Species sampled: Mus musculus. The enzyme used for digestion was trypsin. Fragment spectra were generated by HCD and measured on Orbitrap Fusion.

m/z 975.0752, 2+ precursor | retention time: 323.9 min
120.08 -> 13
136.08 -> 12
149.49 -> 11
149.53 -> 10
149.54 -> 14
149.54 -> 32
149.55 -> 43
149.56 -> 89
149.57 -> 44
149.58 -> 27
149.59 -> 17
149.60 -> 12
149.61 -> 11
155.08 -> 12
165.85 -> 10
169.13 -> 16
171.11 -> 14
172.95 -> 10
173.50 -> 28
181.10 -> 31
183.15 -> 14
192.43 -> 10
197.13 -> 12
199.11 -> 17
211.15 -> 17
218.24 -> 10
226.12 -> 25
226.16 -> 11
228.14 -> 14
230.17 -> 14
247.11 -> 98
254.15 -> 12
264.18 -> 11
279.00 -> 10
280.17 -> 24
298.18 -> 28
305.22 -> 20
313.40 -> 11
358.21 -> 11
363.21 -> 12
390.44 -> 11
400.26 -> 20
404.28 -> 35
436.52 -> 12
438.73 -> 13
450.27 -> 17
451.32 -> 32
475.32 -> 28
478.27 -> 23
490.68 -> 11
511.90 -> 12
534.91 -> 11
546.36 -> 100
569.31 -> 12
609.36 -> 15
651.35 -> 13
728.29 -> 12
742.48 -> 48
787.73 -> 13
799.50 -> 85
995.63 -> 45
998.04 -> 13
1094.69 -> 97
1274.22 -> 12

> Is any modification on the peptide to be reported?
Yes, it carries a TMTpro tag on the N-terminus.

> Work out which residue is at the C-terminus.
Methionine, written M.

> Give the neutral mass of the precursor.
It is 1948.136 Da, since (m/z − 1.00728) × 2 gives that value.

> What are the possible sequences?
1. (tmtpro)-VAAPVGPVVPTPTVLPM | confident, 99%

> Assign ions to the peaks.
546.36	b(3)
247.11	y(2)
1094.69	b(9)
799.50	b(6)
742.48	b(5)
995.63	b(8)
404.28	b(1)
298.18	int(VPT)
475.32	b(2)
280.17	int(VPT-H2O)
305.22	tag ion
450.27	int(PVGPV)
609.36	int(PTPTVL)
254.15	int(PVG)

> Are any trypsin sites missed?
None.

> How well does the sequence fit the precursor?
Since the calculated m/z is 975.0769, the error works out to -1.7 ppm.

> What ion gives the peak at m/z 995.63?
You are looking at b(8) at m/z 995.63, which corresponds to the first 8 residues (VAAPVGPV), charge 1+.

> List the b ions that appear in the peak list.
b1, b2, b3, b5, b6, b8 and b9.